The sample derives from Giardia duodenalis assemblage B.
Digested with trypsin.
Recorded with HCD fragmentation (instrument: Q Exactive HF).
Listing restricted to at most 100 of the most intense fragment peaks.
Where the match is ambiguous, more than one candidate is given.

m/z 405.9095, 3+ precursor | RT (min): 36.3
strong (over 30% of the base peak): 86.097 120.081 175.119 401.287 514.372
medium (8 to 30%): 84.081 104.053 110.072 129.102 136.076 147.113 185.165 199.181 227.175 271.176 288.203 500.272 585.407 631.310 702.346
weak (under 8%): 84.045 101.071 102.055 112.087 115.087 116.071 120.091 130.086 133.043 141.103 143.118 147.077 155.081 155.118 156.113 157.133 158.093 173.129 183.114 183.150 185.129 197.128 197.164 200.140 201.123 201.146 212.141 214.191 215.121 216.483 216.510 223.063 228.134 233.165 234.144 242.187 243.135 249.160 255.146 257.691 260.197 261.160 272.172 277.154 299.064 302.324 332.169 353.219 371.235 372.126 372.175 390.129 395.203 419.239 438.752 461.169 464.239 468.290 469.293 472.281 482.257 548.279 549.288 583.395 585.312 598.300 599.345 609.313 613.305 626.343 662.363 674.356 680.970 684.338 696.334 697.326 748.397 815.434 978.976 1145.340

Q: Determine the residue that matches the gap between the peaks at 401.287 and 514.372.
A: Difference 113.085, in line with leucine or isoleucine (L/I) (residue mass 113.084).

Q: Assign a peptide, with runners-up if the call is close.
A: KLEEMAIIIR
Probability: 0.99
Other candidates: none

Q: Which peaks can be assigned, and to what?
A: immonium E-H2O = 84.045, immonium K-NH3 = 84.081, immonium L/I = 86.097, immonium E = 102.055, immonium M = 104.053, immonium R-NH3 = 112.087, int AI-CO = 157.133, y1-NH3 = 158.093, y1 = 175.119, int AI = 185.129, int II-CO = 199.181, y3^2 = 201.146, a2 = 214.191, int II = 227.175, b2 = 242.187, int LE = 243.135, y4^2 = 257.691, y2-NH3 = 271.176, y2 = 288.203, b3-H2O = 353.219, b3 = 371.235, int LEE = 372.175, y3 = 401.287, int EEMA = 461.169, b4-H2O = 482.257, b4 = 500.272, y4 = 514.372, y5 = 585.407, b5-H2O = 613.305, b5 = 631.310, a6 = 674.356, b6-H2O = 684.338, b6 = 702.346, b7 = 815.434

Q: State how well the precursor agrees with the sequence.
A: Compared with the calculated m/z (405.9092), the error amounts to +0.8 ppm.